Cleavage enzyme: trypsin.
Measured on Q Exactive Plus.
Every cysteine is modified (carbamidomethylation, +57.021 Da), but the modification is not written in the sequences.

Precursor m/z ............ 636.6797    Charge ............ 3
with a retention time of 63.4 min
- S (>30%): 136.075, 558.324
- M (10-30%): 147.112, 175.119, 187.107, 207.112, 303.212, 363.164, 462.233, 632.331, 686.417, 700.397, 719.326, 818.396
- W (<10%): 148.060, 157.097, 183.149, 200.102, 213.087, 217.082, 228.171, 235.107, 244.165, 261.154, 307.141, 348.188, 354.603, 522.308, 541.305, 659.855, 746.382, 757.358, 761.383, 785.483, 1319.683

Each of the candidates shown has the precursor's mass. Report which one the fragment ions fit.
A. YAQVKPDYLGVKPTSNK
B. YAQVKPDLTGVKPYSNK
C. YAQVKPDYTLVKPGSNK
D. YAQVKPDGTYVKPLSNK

Select D (YAQVKPDGTYVKPLSNK). Matched b and y ions stand at 7 for A, 7 for B, 7 for C and 10 for D.

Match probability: 99%
Peaks accounted for:
- imm(Y), 136.075
- y1, 147.112
- int(AQ), 200.102
- a2, 207.112
- int(PD), 213.087
- int(VK), 228.171
- b2, 235.107
- y2, 261.154
- y3, 348.188
- b3, 363.164
- b4, 462.233
- y5-NH3, 541.305
- y5, 558.324
- y12²⁺, 659.855
- y6, 686.417
- y7, 785.483